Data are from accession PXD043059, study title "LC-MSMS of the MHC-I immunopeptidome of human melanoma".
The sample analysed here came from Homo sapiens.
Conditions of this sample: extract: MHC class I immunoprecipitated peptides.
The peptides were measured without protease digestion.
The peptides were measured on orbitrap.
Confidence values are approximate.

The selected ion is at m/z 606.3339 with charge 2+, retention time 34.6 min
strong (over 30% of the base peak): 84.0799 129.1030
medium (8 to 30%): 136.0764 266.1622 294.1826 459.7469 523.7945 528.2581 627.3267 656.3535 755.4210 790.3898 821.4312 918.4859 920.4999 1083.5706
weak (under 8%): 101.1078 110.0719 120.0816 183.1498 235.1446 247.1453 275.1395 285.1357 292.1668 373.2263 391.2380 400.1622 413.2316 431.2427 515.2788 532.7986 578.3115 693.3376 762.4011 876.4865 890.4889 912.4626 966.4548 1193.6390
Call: KYVKDFHKF
Reliability: secure
Other contenders: none in contention
Calculated monoisotopic mass: 1210.6499 Da
Mass error: +2.8 ppm
From protein: Zinc finger protein 724 (ZNF724, A8MTY0)
Location: 149-157
Order not shown by the fragments: none
Labelled peaks: 294.1826 y2 | 431.2427 y3 | 578.3115 y4 | 693.3376 y5 | 821.4312 y6 | 920.4999 y7 | 1083.5706 y8 | 292.1668 b2 | 391.2380 b3 | 918.4859 b7 | 459.7469 b7^2+ | 523.7945 b8^2+ | 413.2316 y3-18 | 275.1395 b2-17 | 373.2263 b3-18 | 515.2788 b8-17^2+ | 101.1078 a1 | 890.4889 a7 | 400.1622 int(DFH) | 528.2581 int(KDFH) | 84.0799 K-17 immonium | 110.0719 H immonium | 120.0816 F immonium | 136.0764 Y immonium